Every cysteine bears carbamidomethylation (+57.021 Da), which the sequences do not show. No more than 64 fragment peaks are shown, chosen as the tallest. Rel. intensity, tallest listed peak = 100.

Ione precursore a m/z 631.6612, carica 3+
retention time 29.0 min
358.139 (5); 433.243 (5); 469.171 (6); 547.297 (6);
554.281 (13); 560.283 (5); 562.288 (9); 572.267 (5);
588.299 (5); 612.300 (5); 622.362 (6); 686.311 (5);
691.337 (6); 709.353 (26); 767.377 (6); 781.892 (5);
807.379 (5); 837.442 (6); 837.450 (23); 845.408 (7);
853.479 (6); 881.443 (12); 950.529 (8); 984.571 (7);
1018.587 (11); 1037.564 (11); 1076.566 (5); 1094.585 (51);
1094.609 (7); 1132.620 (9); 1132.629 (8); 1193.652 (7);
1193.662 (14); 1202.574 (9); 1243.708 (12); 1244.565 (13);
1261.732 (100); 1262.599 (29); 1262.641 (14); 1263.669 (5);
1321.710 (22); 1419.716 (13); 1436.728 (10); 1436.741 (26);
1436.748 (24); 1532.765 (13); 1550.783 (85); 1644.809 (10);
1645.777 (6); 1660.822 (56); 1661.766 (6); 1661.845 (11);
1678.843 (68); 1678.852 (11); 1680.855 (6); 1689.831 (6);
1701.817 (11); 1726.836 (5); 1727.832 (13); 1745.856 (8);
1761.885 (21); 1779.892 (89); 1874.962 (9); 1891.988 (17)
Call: ITQNDQVGSIKFENATK
Reliability: 99%
Modified residues: none
Formula: C81H133N23O29
Mass error: -1.2 ppm
Bond coverage: 13 of 16
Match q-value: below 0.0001
Neutral mass: 1891.962 Da
Assignments: 358.139 [internal QND], 433.243 [y4], 560.283 [y15^3], 562.288 [y5], 572.267 [b5], 691.337 [y6-18], 709.353 [y6], 767.377 [y14-17^2], 837.450 [y7], 881.443 [y16-18^2], 950.529 [y8], 1037.564 [y9], 1076.566 [y10-18], 1094.585 [y10], 1193.652 [y11], 1321.710 [y12], 1419.716 [y13-17], 1436.741 [y13], 1532.765 [y14-18], 1550.783 [y14], 1660.822 [y15-18], 1678.843 [y15], 1761.885 [y16-18], 1779.892 [y16]

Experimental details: Sample from Chryseobacterium nematophagum. Sample details: material: culture supernatant (secreted proteins); genotype: wild type; time: overnight culture; extract: TCA precipitation. Protease used: trypsin. Acquired on timsTOF HT.